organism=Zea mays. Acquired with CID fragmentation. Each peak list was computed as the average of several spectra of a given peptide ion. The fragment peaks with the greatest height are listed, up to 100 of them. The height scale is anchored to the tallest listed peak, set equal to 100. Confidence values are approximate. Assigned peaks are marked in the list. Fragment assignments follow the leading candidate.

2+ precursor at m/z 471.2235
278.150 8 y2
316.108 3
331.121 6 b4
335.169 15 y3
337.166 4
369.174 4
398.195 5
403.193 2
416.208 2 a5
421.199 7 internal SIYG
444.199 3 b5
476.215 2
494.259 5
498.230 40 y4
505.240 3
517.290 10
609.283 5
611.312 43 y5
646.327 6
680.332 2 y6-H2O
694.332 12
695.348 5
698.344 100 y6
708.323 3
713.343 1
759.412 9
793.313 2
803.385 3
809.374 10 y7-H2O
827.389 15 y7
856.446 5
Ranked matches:
  GGESIYGMK: 0.99
Formula: C40H64N10O14S; Calculated monoisotopic mass: 940.4324 Da; Bonds covered: 6 of 8; Residues whose order the peaks leave open: M8-K9